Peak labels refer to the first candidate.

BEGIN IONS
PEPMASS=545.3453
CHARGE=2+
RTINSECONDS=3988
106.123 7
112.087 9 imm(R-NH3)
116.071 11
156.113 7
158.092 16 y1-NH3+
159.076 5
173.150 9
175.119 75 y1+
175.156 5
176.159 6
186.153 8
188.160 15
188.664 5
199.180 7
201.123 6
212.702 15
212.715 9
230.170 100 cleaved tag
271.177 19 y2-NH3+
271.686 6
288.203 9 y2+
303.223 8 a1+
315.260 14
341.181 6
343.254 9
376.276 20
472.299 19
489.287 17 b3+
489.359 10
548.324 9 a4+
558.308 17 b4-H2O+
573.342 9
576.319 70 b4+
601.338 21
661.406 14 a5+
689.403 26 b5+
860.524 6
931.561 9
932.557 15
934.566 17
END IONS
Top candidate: [+229.1629]-TSASIILR
Match confidence: 0.99
Next best: none found
Chemical formula: C45[13C]4H89N12[15N]O14
Calculated mass: 1088.6756 Da
Explained intensity: 58%
Backbone bonds with an ion: 5 of 7
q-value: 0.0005
From protein: T-complex protein 1 subunit alpha (TCP1, P17987)
Precursor neutral mass: 1088.676 Da
Order not shown by the fragments: T1-A3

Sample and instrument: The sample was obtained from Homo sapiens. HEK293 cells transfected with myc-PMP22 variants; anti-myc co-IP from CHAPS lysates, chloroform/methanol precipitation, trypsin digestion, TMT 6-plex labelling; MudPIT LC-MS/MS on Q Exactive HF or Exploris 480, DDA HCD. Sample details: strain: HEK293; material: cell lysate; treatment: anti-myc co-immunoprecipitation (PMP22 bait); extract: anti-myc immunoprecipitate; method: TMT 6-plex, MudPIT LC-MS/MS. Enzyme used for proteolysis: trypsin. MS2 fragmentation method: HCD.